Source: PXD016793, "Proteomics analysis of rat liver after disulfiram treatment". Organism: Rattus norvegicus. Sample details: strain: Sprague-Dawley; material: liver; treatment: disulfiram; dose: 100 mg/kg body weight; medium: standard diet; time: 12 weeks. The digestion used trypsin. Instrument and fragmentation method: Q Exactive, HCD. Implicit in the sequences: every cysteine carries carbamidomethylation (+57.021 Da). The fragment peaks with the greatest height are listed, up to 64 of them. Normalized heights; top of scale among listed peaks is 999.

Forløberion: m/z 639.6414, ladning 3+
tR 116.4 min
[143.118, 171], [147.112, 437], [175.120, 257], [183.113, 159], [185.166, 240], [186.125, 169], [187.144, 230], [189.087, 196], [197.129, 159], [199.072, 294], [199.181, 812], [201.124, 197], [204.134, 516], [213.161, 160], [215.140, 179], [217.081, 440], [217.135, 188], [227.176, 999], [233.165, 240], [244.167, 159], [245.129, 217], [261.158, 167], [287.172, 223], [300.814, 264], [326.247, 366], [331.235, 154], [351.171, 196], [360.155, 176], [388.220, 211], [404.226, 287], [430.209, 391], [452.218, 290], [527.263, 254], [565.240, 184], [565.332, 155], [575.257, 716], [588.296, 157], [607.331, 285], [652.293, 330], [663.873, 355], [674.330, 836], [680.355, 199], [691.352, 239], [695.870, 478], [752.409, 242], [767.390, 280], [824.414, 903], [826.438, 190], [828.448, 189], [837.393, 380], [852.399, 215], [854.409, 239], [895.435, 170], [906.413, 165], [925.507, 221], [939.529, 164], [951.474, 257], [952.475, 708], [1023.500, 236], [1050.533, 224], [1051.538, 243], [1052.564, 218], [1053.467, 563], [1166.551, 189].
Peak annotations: a2 = 143.118, y1 = 147.112, y3 = 331.235, b5 = 565.240, y5 = 565.332, y6 = 680.355, y7 = 767.390, y8 = 824.414, y9 = 895.435, y10 = 952.475, y11 = 1023.500
Proposed peptide: LGSFCLSEAGAGSDSFALK (0.99)
PTMs: only the fixed ones; Molecular formula: C83H129N21O29S; Mass error: +2.0 ppm; Cleavages seen: 10 of 18; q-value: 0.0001; From protein: Short/branched chain specific acyl-CoA dehydrogenase, mitochondrial (Acadsb, P70584); Organism: Rattus norvegicus; Precursor neutral mass: 1915.902 Da; Stretches of unproven order: L1-C5, L6-E8, S15-F16, A17-L18
Probably mixed in: KWDPFYSEILGRPTTLAETM[+15.9949]GK, charge 4, m/z 639.83; its peaks: y2 = 204.134, y3 = 351.171, b3 = 430.209, y4 = 452.218, y6 = 652.293, b5 = 674.330, b6 = 837.393, b8 = 1053.467, b9 = 1166.551